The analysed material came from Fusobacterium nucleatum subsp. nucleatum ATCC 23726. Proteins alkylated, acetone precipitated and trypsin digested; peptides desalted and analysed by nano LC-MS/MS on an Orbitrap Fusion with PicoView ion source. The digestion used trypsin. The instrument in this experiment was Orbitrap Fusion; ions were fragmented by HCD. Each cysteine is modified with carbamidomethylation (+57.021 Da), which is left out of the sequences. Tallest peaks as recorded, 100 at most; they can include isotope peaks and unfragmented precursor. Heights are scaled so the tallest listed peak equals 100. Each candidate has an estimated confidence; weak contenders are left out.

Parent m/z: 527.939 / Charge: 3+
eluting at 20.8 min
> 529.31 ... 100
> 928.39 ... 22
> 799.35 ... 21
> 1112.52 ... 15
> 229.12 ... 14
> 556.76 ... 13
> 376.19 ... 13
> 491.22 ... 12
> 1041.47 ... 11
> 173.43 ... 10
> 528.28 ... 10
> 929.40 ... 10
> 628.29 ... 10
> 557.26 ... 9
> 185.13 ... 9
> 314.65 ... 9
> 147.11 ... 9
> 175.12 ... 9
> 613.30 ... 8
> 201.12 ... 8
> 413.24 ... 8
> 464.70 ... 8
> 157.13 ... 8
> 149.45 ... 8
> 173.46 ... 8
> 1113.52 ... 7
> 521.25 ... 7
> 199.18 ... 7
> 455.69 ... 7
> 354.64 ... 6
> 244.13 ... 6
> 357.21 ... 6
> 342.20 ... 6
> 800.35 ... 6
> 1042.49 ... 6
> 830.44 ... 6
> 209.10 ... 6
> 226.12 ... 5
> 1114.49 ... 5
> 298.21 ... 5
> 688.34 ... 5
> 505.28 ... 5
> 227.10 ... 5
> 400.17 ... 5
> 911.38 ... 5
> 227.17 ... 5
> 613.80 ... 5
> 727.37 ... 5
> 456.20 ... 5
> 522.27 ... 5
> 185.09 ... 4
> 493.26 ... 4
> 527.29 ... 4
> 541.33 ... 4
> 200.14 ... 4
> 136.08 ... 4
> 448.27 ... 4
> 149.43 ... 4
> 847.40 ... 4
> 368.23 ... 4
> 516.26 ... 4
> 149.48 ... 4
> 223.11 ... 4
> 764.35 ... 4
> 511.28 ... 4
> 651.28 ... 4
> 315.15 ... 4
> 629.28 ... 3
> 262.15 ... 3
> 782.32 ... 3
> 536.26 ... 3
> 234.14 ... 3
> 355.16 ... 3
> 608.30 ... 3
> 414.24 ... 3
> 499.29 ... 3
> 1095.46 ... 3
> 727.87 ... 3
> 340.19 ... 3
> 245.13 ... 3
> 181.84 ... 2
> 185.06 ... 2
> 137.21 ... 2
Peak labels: y8 at 928.39; y7 at 799.35; y10 at 1112.52; internal-DI at 229.12; y10^2 at 556.76; y3 at 376.19; y4 at 491.22; y9 at 1041.47; y8 M+1 at 929.40; y5 at 628.29; y10^2 M+1 at 557.26; internal-IA at 185.13; y5^2 at 314.65; y1 at 175.12; y11^2 at 613.30; internal-DI-CO at 201.12; internal-DIIA at 413.24; y8^2 at 464.70; internal-IA-CO at 157.13; y10 M+1 at 1113.52; y9^2 at 521.25; internal-II-CO at 199.18; y8-H2O^2 at 455.69; b2 at 244.13; b3 at 357.21; internal-DII at 342.20; y7 M+1 at 800.35; b2-H2O at 226.12; internal-IIA at 298.21; b2-NH3 at 227.10; y7^2 at 400.17; y8-NH3 at 911.38; internal-II at 227.17; y11^2 M+1 at 613.80; precursor-NH3^3 at 522.27; b5 at 541.33; y2 at 262.15; y7-NH3 at 782.32; internal-DIIA M+1 at 414.24; b3-NH3 at 340.19; b2 M+1 at 245.13
Candidates: {"KDIIAIEGNHDNSR": "50%", "KDLIAIEGNHDNSR": "50%"}
Neutral mass: 1580.795 Da